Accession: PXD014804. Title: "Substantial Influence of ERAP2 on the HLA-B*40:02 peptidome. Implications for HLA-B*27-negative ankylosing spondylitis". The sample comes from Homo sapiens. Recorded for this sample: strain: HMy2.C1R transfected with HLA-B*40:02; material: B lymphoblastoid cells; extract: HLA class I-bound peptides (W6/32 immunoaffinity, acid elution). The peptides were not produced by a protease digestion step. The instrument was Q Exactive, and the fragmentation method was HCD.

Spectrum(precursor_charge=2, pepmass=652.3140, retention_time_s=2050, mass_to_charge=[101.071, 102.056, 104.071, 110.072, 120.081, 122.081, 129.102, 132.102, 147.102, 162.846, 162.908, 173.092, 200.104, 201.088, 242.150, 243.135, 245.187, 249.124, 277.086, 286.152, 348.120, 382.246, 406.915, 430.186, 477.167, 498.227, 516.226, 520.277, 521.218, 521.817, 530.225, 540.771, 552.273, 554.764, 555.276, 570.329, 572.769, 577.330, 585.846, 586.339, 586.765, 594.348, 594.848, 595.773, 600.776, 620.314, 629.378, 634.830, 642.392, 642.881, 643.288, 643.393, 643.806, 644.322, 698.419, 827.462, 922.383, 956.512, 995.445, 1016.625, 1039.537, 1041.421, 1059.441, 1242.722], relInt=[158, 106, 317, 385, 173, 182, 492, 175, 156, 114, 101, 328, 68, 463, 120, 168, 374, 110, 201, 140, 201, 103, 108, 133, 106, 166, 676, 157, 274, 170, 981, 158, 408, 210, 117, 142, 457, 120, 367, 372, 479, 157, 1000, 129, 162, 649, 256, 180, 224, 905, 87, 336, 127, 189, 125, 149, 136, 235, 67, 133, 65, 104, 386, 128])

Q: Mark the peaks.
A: b9(2+) (530.225); precursor-64(2+) (620.314); b10(2+) (586.765); b2 (201.088); y9(2+) (552.273); b9 (1059.441); imm(H) (110.072); y2 (245.187); a2 (173.092); b9-18(2+) (521.218); y8 (956.512); b3 (348.120); y1 (132.102); y9-64(2+) (520.277); y7 (827.462); y5 (570.329); b8 (922.383); precursor-17(2+) (643.806); y6 (698.419); b4 (477.167); imm(E) (102.056); b9-18 (1041.421); y3 (382.246); b9-64 (995.445); y9-64 (1039.537)

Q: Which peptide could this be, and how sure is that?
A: AEM(ox)EEKTSHIL
ID confidence: 99%